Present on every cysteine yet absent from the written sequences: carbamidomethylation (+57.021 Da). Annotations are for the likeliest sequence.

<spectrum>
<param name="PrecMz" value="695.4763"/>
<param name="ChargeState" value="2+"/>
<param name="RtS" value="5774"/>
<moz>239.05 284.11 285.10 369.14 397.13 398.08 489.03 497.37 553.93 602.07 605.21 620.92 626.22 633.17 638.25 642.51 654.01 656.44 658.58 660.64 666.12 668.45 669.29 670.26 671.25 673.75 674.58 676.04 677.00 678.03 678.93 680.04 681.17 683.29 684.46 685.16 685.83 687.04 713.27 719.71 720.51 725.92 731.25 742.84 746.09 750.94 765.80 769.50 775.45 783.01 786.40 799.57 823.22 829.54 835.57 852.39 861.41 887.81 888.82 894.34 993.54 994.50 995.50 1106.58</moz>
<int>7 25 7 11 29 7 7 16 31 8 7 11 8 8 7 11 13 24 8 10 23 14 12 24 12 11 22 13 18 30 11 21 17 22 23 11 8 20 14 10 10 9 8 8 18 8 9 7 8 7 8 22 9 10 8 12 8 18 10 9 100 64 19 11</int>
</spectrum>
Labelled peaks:
- y6, 670.26
- y9 +PLL, 993.54
- y9++, 497.37
- y10 +L, 1106.58
- y10++, 553.93
- b3 +ALV, 284.11
- b4 +L, 397.13
- b7 +PLL, 720.51
- b8-H2O, 799.57
- a4, 369.14
- b4 13C, 398.08
- y6 13C, 671.25
- y9 13C, 994.50
Proposed sequence: ALVLPLLPLLLSK [90%]
Mods: none | Theoretical neutral mass: 1388.9371 Da | Error: +0.7 ppm | Intensity explained: 36% | Bond coverage: 3 of 12 | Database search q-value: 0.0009 | Residues the ladder does not order: A1-V3, P5-L7, P8-K13

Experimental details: The protease here was trypsin. The fragments were produced by CID. MS2 resolution: low (0.5 m/z tolerance).